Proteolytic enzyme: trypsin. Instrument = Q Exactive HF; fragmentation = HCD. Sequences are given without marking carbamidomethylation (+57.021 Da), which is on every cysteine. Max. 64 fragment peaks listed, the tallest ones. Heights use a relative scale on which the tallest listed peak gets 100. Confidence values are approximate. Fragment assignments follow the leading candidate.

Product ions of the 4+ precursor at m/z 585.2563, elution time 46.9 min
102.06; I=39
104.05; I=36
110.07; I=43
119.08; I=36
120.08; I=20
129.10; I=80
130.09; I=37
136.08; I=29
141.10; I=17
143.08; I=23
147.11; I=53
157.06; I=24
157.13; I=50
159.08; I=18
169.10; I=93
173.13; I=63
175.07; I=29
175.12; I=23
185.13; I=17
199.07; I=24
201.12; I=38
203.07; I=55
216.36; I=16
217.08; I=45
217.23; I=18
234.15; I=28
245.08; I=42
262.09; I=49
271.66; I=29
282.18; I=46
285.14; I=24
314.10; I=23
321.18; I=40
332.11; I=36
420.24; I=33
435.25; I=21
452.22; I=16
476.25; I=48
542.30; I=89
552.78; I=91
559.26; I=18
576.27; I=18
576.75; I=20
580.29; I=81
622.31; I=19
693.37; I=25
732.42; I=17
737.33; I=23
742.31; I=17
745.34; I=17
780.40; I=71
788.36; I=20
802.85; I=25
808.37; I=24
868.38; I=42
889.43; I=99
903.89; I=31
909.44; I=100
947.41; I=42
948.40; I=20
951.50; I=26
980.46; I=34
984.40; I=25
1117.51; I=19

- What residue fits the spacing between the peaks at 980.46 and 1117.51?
  Difference 137.05, in line with histidine (H) (residue mass 137.06).

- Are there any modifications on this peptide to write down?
  No, nothing to report.

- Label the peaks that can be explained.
  - 147.11: y1
- 234.15: y2
- 321.18: y3
- 420.24: y4
- 622.31: y6
- 737.33: y7
- 808.37: y8
- 980.46: y10
- 1117.51: y11
- 559.26: y11^2
- 745.34: y14^2
- 802.85: y15^2
- 868.38: y16^2
- 903.89: y17^2
- 947.41: y18^2
- 742.31: y21^3
- 201.12: b2
- 129.10: y1-18
- 130.09: y1-17
- 173.13: a2
- 314.10: int SDE-18
- 332.11: int SDE
- 452.22: int DKHA
- 102.06: imm E
- 104.05: imm M
- 110.07: imm H

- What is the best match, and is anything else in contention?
  LSDESAMDEDKHATADSDVSSK - 99%

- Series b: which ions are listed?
  b2.

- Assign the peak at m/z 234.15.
  m/z 234.15: y2, the last 2 residues (SK), charge 1+.

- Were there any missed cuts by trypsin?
  1, located after K11.

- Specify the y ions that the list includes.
  y1, y2, y3, y4, y6, y7, y8, y10, y11, y14, y15, y16, y17, y18 and y21.